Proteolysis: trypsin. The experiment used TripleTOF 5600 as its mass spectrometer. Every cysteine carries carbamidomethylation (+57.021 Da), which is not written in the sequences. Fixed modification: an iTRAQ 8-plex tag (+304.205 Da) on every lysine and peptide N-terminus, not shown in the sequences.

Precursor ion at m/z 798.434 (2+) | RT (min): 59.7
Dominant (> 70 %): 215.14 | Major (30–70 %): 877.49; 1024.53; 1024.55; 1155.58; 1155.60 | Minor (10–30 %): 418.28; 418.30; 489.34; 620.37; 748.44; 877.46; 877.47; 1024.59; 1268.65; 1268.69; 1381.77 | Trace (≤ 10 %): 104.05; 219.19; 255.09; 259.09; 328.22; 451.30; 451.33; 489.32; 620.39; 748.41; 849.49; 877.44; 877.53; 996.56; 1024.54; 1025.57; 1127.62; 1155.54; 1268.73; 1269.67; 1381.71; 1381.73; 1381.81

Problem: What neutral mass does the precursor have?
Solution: (m/z − 1.00728) × 2 = 1594.853 Da.

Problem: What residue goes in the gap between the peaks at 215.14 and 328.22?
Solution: The gap equals 113.08 and corresponds to leucine or isoleucine (L/I), which has a residue mass of 113.08.

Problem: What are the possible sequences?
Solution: {"LAMQEFMILPV": "confident, 99%"}

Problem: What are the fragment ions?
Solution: y2 (215.14); y3 (328.22); b1 (418.30); b2 (489.34); b3 (620.37); b4 (748.44); b5 (877.47); b6 (1024.54); b7 (1155.58); b8 (1268.65); b9 (1381.77); immonium M (104.05)

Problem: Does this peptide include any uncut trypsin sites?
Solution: None.

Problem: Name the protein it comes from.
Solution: phosphopyruvate hydratase (Ahy_B10g105156, A0A444X7E6), residues 221 to 231; the same sequence is also encoded elsewhere (other genes: 5).